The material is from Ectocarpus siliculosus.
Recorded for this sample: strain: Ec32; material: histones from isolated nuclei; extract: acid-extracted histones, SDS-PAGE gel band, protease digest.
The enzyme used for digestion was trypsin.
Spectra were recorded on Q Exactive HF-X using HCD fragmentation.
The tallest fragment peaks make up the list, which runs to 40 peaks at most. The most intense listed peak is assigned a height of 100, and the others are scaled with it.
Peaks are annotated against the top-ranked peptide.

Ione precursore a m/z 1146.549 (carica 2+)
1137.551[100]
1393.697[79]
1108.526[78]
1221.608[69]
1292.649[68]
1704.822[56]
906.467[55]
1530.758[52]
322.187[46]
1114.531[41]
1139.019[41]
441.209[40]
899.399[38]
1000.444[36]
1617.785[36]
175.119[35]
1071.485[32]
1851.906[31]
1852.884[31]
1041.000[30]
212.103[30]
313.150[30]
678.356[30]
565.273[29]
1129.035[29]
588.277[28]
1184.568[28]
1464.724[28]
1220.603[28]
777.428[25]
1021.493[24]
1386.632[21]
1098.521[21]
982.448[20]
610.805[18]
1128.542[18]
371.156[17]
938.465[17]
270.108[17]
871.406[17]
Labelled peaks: none
Leading candidate: not identified
Measured neutral mass: 2291.083 Da